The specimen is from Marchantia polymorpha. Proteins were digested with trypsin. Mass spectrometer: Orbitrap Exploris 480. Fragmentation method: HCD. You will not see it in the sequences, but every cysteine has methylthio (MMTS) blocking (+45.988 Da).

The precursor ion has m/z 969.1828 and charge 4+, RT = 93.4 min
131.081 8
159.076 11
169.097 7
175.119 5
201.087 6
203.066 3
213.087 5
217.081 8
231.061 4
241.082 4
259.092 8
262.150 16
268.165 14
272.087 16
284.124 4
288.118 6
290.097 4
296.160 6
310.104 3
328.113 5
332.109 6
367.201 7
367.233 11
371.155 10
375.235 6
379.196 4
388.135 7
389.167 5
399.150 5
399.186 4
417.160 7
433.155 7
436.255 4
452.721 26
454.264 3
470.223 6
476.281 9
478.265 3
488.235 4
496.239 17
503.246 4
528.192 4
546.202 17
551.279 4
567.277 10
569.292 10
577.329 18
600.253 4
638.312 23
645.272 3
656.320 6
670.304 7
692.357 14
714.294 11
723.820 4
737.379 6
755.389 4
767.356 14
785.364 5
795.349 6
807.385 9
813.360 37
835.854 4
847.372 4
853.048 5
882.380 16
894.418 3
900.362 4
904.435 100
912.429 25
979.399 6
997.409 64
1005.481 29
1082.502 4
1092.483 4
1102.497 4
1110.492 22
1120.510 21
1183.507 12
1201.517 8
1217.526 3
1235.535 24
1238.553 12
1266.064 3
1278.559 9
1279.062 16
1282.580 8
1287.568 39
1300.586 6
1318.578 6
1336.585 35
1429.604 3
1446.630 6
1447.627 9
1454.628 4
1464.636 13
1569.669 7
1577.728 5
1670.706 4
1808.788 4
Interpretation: none found